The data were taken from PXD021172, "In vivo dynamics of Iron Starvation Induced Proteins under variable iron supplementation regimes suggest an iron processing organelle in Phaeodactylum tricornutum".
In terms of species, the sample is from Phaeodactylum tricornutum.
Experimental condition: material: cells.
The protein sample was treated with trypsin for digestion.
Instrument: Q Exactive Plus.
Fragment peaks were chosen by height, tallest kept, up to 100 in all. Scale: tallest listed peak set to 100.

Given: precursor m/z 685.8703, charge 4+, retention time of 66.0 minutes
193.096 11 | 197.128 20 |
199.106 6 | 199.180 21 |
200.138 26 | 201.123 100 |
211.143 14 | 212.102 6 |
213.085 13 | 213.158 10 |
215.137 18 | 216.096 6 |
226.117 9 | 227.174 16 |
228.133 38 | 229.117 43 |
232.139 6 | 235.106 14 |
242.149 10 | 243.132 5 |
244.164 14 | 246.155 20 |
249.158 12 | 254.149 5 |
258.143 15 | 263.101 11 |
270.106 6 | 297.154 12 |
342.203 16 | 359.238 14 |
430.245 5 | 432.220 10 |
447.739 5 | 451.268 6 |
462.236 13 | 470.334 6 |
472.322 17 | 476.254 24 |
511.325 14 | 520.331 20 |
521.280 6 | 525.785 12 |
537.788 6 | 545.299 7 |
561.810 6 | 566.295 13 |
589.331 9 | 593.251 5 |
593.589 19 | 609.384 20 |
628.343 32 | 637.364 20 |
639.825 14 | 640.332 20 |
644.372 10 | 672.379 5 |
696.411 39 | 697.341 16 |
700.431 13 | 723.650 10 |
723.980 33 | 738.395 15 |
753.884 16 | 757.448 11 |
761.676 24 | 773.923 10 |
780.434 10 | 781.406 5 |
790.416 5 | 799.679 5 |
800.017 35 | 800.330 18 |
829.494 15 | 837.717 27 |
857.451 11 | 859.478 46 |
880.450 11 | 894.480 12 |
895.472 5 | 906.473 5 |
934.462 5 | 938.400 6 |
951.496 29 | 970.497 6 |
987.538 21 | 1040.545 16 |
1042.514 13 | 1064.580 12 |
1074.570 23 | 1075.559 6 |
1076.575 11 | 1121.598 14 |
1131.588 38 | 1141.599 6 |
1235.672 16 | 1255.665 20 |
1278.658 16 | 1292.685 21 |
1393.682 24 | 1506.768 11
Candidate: [+57.0215]-LGNLDRPQVAILDFGSQYSHLIAR, more likely than not, 70%; alternatively LGNLD[+57.0215]RPQVAILDFGSQYSHLIAR, less likely, 10%
The site of the modification is ambiguous.
Measured neutral mass: 2739.452 Da
Assignments, taking the likeliest candidate:
246.155 → y2
359.238 → y3
472.322 → y4
609.384 → y5
696.411 → y6
859.478 → y7
430.245 → y7(2+)
987.538 → y8
1074.570 → y9
537.788 → y9(2+)
1131.588 → y10
566.295 → y10(2+)
1278.658 → y11
639.825 → y11(2+)
1393.682 → y12
697.341 → y12(2+)
1506.768 → y13
753.884 → y13(2+)
895.472 → y16(2+)
857.451 → y23(3+)
228.133 → b2
951.496 → b8
476.254 → b8(2+)
525.785 → b9(2+)
1121.598 → b10
970.497 → y8-17
934.462 → b8-17
200.138 → a2
342.203 → int ILD
451.268 → int SHLI
640.332 → y11(2+) 13C